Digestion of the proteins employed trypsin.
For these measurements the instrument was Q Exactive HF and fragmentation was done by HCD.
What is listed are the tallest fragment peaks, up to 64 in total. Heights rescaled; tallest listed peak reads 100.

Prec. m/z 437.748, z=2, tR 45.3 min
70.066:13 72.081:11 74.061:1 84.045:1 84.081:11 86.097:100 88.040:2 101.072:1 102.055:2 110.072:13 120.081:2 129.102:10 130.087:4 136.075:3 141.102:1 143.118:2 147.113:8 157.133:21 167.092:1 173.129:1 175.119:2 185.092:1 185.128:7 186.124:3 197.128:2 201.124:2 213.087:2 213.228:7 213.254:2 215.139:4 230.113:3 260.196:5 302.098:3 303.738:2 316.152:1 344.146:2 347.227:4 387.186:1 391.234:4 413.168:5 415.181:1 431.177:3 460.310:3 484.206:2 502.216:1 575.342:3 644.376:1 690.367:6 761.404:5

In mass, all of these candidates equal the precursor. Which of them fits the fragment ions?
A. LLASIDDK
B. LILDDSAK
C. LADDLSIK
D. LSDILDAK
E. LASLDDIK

C (LADDLSIK). Matched ions (b and y): 2 for A, 2 for B, 9 for C, 4 for D and 5 for E.

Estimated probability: 0.99
Fragment matches:
147.11	y1 +K
260.20	y2 +I
347.23	y3 +S
460.31	y4 +L
575.34	y5 +D
690.37	y6 +D
761.40	y7 +A
185.13	b2 +LA
415.18	b4 +DD
129.10	y1-18
130.09	y1-17
157.13	a2
387.19	a4
173.13	internal-LS-28
201.12	internal-LS
302.10	internal-ADD
316.15	internal-DLS
344.15	internal-DDL
431.18	internal-DDLS
84.08	immonium K-17
86.10	immonium L/I
88.04	immonium D